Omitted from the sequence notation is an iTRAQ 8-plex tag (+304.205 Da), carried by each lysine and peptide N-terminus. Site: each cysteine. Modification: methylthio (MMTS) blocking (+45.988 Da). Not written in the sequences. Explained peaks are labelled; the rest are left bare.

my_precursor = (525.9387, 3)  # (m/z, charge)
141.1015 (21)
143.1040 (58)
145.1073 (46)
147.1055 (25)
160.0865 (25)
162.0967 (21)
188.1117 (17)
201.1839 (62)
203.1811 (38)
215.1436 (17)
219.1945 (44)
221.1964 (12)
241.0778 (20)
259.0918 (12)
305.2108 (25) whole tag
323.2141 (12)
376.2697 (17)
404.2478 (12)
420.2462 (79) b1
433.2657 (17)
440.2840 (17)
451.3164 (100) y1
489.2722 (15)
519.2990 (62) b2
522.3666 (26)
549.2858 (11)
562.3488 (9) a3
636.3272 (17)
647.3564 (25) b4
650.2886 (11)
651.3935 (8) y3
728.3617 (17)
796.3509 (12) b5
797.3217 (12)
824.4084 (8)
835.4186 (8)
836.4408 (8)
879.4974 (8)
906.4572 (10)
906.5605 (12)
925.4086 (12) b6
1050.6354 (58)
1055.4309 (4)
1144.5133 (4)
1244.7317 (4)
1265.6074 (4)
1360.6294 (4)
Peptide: DVAGCEEAK (0.95)
Elemental formula: C51[13C]14H110N16[15N]2O22S2
Theoretical neutral mass: 1574.7894 Da
Error: +3.1 ppm
Cleavages seen: 6 of 8
Species: Homo sapiens
Neutral mass: 1574.794 Da
Order not fixed by the main ion series: A3-G4, E7-A8

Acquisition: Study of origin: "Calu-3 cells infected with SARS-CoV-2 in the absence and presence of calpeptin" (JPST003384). Species of origin: Homo sapiens. Sample conditions: strain: Calu-3; material: cells. Protease for the digest: trypsin. The instrument used was TripleTOF 5600.